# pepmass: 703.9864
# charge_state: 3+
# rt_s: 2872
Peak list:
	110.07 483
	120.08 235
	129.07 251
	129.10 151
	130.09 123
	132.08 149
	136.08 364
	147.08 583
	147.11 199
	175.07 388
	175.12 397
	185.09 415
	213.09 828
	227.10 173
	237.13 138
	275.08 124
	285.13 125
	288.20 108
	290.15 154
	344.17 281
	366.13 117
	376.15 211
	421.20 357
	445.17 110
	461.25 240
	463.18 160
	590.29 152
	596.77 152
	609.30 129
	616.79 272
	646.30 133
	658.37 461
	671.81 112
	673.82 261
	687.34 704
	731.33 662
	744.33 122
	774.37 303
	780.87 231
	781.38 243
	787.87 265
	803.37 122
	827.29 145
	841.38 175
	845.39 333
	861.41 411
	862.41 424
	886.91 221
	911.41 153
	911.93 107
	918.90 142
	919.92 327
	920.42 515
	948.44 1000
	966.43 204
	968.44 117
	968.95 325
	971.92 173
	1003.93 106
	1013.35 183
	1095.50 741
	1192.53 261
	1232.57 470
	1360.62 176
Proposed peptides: {"SSPDYSLQHFSSSPESQAR": "almost certain"}
Mass error: -1.2 ppm
Matched intensity: 63%
Bonds covered: 14 of 18
From protein: Tensin-1 (TNS1, Q9HBL0)
Measured neutral mass: 2108.937 Da
Residues the ladder does not order: S6-L7, S16-A18
Matched peaks: 110.07 Imm-H, 120.08 Imm-F, 136.08 Imm-Y, 147.08 a2, 175.07 b2, 175.12 y1, 185.09 SP internal, 213.09 PD internal, 227.10 PE internal, 285.13 HF internal, 344.17 y6²⁺, 366.13 DYS internal, 376.15 PDY internal, 461.25 y4, 463.18 SPDY internal, 590.29 y5, 616.79 y11²⁺, 671.81 y12-H2O²⁺, 687.34 y6, 774.37 y7, 780.87 y14²⁺, 781.38 y14²⁺ M+1, 861.41 y8, 862.41 y15²⁺, 911.41 y16-NH3²⁺, 919.92 y16²⁺, 920.42 y16²⁺ M+1, 948.44 y9, 968.44 y17²⁺, 1095.50 y10, 1232.57 y11, 1360.62 y12

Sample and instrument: Material from Homo sapiens was analysed. Recorded for this sample: clinical group: histologically normal; time: adult; material: urinary bladder; extract: SDS-PAGE gel protein fractionation; method: gel fractionation, LTQ Orbitrap Elite; fraction: 12. Fragmentation = HCD.